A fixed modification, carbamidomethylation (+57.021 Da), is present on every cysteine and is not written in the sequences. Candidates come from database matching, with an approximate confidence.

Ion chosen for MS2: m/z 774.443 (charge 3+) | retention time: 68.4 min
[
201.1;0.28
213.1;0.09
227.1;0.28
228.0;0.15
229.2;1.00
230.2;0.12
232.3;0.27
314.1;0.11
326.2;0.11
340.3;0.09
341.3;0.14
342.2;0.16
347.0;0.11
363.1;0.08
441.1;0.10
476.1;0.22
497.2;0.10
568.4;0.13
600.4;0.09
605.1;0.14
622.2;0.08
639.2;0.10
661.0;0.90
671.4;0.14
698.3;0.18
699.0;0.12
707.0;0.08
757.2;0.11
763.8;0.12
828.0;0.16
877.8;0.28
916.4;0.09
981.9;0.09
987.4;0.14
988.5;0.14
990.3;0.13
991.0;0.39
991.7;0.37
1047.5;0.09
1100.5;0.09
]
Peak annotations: none
Best hit: no peptide assigned

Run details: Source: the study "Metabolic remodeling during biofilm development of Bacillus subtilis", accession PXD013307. Source species: Bacillus subtilis subsp. subtilis NCIB 3610 = ATCC 6051 = DSM 10. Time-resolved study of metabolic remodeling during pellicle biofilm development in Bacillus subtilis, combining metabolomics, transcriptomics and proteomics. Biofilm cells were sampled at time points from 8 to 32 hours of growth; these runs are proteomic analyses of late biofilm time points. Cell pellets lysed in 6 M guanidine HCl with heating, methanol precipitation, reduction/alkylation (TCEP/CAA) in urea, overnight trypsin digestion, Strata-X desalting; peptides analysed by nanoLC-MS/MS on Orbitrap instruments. Conditions of this sample: strain: NCIB 3610; material: pellicle biofilm cells; time: 28 h. The sample was digested using trypsin. Dissociation method: HCD. MS2 resolution: low (0.5 m/z tolerance).